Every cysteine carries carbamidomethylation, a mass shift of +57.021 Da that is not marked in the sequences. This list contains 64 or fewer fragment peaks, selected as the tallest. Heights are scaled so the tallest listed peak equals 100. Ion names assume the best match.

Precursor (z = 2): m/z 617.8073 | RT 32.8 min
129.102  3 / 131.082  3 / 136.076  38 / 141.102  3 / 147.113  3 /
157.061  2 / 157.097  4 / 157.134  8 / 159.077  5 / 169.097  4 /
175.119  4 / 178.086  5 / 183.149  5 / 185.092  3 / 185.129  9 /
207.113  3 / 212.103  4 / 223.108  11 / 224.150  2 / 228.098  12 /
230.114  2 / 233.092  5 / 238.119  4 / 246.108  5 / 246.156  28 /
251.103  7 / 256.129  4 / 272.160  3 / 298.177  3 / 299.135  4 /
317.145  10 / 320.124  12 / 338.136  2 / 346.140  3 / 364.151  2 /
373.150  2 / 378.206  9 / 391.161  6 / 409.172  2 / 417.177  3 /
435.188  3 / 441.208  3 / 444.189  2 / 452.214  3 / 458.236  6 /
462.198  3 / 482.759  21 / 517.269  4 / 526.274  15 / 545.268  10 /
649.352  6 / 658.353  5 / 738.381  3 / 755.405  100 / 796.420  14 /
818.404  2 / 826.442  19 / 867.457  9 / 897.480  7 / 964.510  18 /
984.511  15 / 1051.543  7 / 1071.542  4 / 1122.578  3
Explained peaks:
175.119	y1+
246.156	y2+
458.236	y4+
545.268	y5+
658.353	y6+
755.405	y7+
378.206	y7++
826.442	y8+
897.480	y9+
984.511	y10+
1071.542	y11+
251.103	b2+
338.136	b3+
409.172	b4+
441.208	y4-NH3+
738.381	y7-NH3+
233.092	b2-H2O+
320.124	b3-H2O+
391.161	b4-H2O+
462.198	b5-H2O+
223.108	a2+
131.082	internal SA-CO
141.102	internal AP-CO
157.097	internal SP-CO
159.077	internal SA
169.097	internal AP
185.092	internal SP
212.103	internal SAA-H2O
228.098	internal SSA-H2O
230.114	internal SAA
246.108	internal SSA
298.177	internal PLS
317.145	internal SSAA
136.076	immonium Y
Candidate: YSSAAPLSPDAR
Posterior probability: 99%
Chemical formula: C53H83N15O19
Calculated monoisotopic mass: 1233.5990 Da
Mass error: +0.9 ppm
Explained intensity: 68%
Cleavages seen: 10 of 11
Likely interfering peptide: LASPAFSEASKK/2 at m/z 618.34, with y1+ 147.113, b2+ 185.129, b3+ 272.160, y6+ 649.352, y7+ 796.420, y8+ 867.457, y9+ 964.510, y10+ 1051.543, y11+ 1122.578

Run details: Percoll-gradient chloroplasts from rosette leaves; lysis with PreOmics iST buffer, S-trap trypsin digestion; nanoLC (EASY-nLC 1200, Aurora 25 cm C18, 160 min gradient) on Q Exactive HF, positive ESI, data-dependent top-12 MS/MS; label-free quantification. For digestion, trypsin was used. For these measurements the instrument was Q Exactive HF and fragmentation was done by HCD.